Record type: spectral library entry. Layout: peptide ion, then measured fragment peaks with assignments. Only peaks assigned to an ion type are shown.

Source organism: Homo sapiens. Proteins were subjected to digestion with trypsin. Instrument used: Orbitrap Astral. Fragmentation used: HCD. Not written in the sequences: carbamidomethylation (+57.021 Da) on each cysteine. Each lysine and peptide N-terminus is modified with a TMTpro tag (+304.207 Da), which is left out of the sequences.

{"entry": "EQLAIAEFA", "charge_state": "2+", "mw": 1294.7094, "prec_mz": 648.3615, "MZ": [120.080, 185.129, 201.086, 237.122, 434.256, 562.315, 675.398, 718.436, 746.436, 859.518, 930.551, 1059.601], "height": [69, 10, 14, 22, 15, 36, 55, 9, 100, 30, 14, 11], "annotation": ["imm(F)", "internal LA", "internal AE", "y(2)", "b(1)", "b(2)", "b(3)", "a(4)", "b(4)", "b(5)", "b(6)", "b(7)"]}
Est. probability: 99%